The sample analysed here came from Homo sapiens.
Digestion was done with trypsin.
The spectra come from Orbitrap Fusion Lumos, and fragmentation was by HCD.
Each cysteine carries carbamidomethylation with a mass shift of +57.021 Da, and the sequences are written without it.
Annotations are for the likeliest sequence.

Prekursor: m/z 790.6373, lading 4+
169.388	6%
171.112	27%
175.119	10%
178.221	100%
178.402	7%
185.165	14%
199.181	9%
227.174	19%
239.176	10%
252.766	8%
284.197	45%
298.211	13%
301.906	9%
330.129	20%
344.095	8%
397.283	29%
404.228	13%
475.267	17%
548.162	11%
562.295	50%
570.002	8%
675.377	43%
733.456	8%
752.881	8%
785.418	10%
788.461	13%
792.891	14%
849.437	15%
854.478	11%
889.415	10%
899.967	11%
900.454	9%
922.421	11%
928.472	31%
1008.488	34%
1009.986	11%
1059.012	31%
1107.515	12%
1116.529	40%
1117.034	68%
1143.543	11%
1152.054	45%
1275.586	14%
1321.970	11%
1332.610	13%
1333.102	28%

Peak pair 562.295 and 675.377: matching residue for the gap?
For a gap of 113.082, the match is leucine or isoleucine (L/I), with residue mass 113.084.

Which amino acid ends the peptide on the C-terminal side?
R (arginine).

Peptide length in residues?
Number of residues: 29.

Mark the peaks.
b2 at 171.112; y1 at 175.119; internal-IL-CO at 199.181; internal-IL at 227.174; b3 at 284.197; internal-AIL at 298.211; internal-VDD at 330.129; b4 at 397.283; y4 at 404.228; y5 at 475.267; y6 at 562.295; y7 at 675.377; y8 at 788.461; y14^2+ at 792.891; y15^2+ at 849.437; y16^2+ at 899.967; b9 at 928.472; y18^2+ at 1008.488; y19^2+ at 1059.012; y20-H2O^2+ at 1107.515; y20^2+ at 1116.529; y20^2+ M+1 at 1117.034; y21-NH3^2+ at 1143.543; y21^2+ at 1152.054; y24^2+ at 1332.610; y24^2+ M+1 at 1333.102

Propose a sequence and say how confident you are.
VAILVDDMADTCGTICHAADK[+114.0429]LLSAGATR
Conf.: very strong
Other contenders: n/a

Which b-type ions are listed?
b2, b3, b4 and b9.

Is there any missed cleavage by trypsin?
No missed sites.